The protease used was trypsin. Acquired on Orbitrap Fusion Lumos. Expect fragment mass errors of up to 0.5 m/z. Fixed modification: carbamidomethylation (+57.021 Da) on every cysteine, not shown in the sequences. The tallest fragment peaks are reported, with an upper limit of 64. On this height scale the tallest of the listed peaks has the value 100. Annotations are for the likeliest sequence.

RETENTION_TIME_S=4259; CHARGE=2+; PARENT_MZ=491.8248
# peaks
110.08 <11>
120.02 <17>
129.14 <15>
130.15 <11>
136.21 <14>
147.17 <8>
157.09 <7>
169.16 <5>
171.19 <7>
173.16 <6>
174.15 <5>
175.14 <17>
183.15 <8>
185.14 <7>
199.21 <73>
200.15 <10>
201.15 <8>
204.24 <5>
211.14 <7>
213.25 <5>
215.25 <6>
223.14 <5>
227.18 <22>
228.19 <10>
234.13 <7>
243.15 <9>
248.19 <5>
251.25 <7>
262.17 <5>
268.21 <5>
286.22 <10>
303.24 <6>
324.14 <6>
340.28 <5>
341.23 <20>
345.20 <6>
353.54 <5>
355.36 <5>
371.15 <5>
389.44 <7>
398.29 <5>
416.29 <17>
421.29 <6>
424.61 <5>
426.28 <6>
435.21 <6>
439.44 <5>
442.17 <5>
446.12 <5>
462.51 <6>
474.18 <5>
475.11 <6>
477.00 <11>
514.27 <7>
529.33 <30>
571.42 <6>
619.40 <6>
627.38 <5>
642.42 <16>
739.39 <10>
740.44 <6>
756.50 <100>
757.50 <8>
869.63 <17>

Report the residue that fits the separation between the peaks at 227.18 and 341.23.
Peak-to-peak difference 114.05; matches asparagine (N), residue mass 114.04.

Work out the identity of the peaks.
- 756.50: y6
- 199.21: a2
- 529.33: y4
- 227.18: b2
- 341.23: b3
- 869.63: y7
- 416.29: y3
- 175.14: y1
- 642.42: y5
- 286.22: y2-NH3
- 739.39: y6-NH3
- 757.50: y6 13C
- 157.09: y1-H2O
- 303.24: y2
- 324.14: b3-NH3
- 398.29: y3-H2O

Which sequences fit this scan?
IINLLIQR - high

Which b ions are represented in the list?
b2 and b3.

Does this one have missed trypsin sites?
No.